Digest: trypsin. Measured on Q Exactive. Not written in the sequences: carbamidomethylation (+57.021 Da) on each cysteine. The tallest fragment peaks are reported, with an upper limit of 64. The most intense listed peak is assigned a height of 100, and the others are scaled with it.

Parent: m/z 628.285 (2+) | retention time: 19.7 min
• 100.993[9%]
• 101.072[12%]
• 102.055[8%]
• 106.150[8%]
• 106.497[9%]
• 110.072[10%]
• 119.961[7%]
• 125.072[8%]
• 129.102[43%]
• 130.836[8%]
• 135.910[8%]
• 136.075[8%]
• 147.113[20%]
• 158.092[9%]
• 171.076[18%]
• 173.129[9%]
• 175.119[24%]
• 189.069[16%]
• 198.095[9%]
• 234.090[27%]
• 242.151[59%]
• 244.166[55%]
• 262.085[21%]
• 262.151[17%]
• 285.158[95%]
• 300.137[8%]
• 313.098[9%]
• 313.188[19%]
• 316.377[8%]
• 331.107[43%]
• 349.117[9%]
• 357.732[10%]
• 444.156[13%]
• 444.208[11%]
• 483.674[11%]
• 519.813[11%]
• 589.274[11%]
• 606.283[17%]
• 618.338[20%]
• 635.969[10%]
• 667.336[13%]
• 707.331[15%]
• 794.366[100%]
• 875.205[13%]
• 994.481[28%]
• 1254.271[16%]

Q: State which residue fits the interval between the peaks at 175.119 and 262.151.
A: The observed gap, 87.032, agrees with the residue mass of serine (S), 87.032.

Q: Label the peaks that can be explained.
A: 175.12 -> y_1; 262.15 -> y_2; 606.28 -> y_6; 707.33 -> y_7; 794.37 -> y_8; 994.48 -> y_10; 262.09 -> b_2; 349.12 -> b_3; 158.09 -> y_1-NH3; 331.11 -> b_3-H2O; 234.09 -> a_2; 102.06 -> E immonium

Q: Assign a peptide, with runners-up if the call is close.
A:
#1 CTSISTGTGESR | 0.99

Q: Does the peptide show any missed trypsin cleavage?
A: The peptide contains none.

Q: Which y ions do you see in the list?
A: y1, y2, y6, y7, y8 and y10.